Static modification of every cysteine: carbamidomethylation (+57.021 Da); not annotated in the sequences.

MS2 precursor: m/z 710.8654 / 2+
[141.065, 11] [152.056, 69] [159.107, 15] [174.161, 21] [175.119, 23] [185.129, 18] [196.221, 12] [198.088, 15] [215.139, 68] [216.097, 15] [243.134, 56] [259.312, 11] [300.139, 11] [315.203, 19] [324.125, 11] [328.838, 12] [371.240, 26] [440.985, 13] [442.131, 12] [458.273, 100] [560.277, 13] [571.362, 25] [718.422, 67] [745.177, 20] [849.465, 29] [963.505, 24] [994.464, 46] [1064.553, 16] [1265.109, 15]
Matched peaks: 175.119 [y1]; 198.088 [internal-NT-H2O]; 215.139 [a2]; 216.097 [internal-NT]; 243.134 [b2]; 371.240 [y3]; 458.273 [y4]; 571.362 [y5]; 718.422 [y6]; 849.465 [y7]; 963.505 [y8]; 1064.553 [y9]
ID: LENTNMFISPVR (prob. 99%)
Molecular formula: C62H101N17O19S
Monoisotopic mass: 1419.7180 Da
Error: -1.3 ppm
Matched intensity: 59%
Protein match: RRM domain-containing protein (rbm-28, O62325)
Measured neutral mass: 1419.716 Da
Order not shown by the fragments: L1-E2, P10-V11

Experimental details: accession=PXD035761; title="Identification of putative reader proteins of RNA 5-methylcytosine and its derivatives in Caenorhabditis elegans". The sample material stems from Caenorhabditis elegans. Sample conditions: material: whole worm lysate, RNA bait pulldown; time: gravid adult; medium: NGM plates with E. coli HB101. The peptides come from proteins digested with trypsin. MS used: Q Exactive. The software merged each recognised isotope cluster into one peak at charge 1.